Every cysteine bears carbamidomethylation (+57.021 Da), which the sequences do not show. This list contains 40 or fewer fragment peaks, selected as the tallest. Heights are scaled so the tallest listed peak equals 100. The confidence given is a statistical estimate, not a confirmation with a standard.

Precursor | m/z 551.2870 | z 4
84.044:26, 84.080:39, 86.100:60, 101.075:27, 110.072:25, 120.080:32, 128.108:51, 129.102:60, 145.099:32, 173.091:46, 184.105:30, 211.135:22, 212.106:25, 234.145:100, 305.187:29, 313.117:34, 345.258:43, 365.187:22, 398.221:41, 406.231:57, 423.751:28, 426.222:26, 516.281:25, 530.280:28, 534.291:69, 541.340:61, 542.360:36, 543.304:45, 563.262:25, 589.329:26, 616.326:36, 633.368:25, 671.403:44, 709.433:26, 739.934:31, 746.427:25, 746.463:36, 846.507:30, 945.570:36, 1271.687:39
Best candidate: VT(ph)ADSGIHARPATVLVQTASK, 65%; VTADS(ph)GIHARPATVLVQTASK, 25%
Same sequence; the site is what is uncertain.
Taxon: Bacillus subtilis
Neutral mass: 2201.119 Da
Peaks accounted for (best match):
* 234.145 = y2
* 305.187 = y3
* 406.231 = y4
* 534.291 = y5
* 633.368 = y6
* 746.427 = y7
* 671.403 = y13^2+
* 739.934 = y14^2+
* 129.102 = y1-H2O
* 516.281 = y5-H2O
* 616.326 = y6-NH3
* 84.044 = Q-NH3 immonium
* 86.100 = L/I immonium
* 110.072 = H immonium

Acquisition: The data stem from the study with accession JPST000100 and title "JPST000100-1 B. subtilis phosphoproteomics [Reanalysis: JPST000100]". Source organism: Bacillus subtilis. Recorded for this sample: extract: phosphopeptide enrichment. Proteins were subjected to digestion with trypsin. Instrument = TripleTOF 5600.